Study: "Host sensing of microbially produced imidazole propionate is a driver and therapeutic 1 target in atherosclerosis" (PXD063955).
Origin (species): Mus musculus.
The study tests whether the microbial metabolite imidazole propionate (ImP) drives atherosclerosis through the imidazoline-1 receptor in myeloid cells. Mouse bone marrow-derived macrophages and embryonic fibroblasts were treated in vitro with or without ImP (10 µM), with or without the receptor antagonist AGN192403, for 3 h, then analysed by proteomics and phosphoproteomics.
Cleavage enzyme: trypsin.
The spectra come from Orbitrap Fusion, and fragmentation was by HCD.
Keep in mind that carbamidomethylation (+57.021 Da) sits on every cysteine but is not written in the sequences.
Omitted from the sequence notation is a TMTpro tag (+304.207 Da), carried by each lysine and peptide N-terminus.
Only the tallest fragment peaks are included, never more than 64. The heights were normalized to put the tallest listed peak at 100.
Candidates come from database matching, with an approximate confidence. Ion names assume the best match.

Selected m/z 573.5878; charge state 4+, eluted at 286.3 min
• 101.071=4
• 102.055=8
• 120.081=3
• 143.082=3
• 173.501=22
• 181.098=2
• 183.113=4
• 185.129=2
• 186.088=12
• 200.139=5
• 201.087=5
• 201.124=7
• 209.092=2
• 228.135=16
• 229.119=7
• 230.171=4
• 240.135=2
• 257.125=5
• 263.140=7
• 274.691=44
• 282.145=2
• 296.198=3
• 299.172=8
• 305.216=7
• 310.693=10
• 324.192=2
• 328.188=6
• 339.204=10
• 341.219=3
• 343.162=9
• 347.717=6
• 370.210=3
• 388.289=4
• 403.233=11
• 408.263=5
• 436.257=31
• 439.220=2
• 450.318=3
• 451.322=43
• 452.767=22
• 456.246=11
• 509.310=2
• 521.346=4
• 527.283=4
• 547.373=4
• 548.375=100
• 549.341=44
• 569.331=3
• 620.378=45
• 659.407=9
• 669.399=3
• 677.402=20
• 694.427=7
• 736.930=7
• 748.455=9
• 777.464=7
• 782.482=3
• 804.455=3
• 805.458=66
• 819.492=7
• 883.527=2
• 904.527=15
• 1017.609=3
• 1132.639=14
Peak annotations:
m/z 451.322: y1 +K
m/z 548.375: y2 +P
m/z 274.691: y2²⁺
m/z 748.455: y4 +AE
m/z 819.492: y5 +A
m/z 436.257: b1 +M
m/z 549.341: b2 +I
m/z 620.378: b3 +A
m/z 677.402: b4 +G
m/z 805.458: b5 +Q
m/z 904.527: b6 +V
m/z 1017.609: b7 +L
m/z 1132.639: b8 +D
m/z 659.407: y3-H2O
m/z 408.263: a1
m/z 521.346: a2
m/z 777.464: a5
m/z 569.331: p-NH3⁴⁺
m/z 143.082: int(AA)
m/z 185.129: int(IA)
m/z 186.088: int(GQ)
m/z 200.139: int(QV-CO)
m/z 201.087: int(AE)
m/z 201.124: int(LD-CO)
m/z 228.135: int(QV)
m/z 229.119: int(LD)
m/z 257.125: int(AGQ)
m/z 299.172: int(NLA)
m/z 328.188: int(VLD)
m/z 341.219: int(QVL)
m/z 343.162: int(DIN)
m/z 370.210: int(IAGQ)
m/z 456.246: int(QVLD)
m/z 101.071: immonium Q
m/z 102.055: immonium E
m/z 305.216: intact tag
Suggested sequence: MIAGQVLDINLAAEPK
Confidence: 99%
Not ruled out: none in contention
Protein: Heterogeneous nuclear ribonucleoproteins C1/C2 (Hnrnpc, Q9Z204)
Species: Mus musculus